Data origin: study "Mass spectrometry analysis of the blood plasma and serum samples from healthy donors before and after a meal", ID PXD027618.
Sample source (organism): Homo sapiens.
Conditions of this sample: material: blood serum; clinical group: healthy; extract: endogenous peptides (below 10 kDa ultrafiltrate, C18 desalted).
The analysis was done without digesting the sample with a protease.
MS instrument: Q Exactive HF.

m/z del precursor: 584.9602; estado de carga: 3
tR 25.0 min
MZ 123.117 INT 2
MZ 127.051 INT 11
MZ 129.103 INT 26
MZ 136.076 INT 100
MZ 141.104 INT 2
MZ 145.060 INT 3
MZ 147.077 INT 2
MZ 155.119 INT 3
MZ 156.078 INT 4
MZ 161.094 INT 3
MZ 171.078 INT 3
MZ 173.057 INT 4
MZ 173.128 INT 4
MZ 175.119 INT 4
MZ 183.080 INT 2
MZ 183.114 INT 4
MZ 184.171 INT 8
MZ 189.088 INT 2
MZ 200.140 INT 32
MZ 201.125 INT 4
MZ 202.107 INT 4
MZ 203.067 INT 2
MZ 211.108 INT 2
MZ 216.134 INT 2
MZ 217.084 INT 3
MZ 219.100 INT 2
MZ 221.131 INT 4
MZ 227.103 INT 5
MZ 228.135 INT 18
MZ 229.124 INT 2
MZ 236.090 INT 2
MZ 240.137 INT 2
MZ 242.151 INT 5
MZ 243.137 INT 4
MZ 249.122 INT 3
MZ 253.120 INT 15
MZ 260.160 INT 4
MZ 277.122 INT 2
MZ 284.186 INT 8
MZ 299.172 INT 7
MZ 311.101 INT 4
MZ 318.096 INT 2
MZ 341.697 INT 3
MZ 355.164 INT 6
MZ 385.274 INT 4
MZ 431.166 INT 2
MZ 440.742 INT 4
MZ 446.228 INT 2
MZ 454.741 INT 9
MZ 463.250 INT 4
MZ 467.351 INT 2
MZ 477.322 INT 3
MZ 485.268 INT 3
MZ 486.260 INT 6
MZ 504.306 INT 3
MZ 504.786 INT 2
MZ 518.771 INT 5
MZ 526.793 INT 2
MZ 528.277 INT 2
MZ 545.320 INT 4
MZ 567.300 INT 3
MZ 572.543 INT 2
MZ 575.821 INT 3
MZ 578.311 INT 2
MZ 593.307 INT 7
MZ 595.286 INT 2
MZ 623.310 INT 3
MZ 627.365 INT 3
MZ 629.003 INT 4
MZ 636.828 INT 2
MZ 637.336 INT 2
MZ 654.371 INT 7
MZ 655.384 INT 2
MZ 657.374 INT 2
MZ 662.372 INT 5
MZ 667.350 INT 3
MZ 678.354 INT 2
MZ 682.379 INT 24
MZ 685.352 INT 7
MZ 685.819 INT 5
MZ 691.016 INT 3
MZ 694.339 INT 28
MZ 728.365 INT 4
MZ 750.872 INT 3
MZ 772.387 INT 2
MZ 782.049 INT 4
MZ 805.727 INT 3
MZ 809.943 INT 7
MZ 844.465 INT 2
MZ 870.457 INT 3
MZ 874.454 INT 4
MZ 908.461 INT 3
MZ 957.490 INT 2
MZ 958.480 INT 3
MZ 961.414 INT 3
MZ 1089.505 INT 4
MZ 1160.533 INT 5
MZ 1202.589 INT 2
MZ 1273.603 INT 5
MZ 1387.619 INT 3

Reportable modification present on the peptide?
Modifications to report: none.

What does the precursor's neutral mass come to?
Mass (neutral) 1751.859 Da, computed as (m/z − 1.00728) × 3.

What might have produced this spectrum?
1) NLAKGKEESLDSDLYA (99%)

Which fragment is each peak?
imm. Y 136.076, a2 200.140, b2-NH3 211.108, b2 228.135, y2 253.120, b3 299.172, internal DSD 318.096, b10-H2O(2+) 526.793, b11(2+) 593.307, b12(2+) 636.828, b13-NH3(2+) 685.819, b13(2+) 694.339, b14(2+) 750.872, b8 870.457, b9 957.490

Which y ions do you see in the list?
y2.

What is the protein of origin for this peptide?
Platelet basic protein (PPBP, P02775), residues 44 to 59.

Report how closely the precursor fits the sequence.
The m/z calculates to 584.9599, so the error is +0.6 ppm.

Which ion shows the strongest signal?
m/z 136.076 represents imm. Y, namely the immonium ion of tyrosine.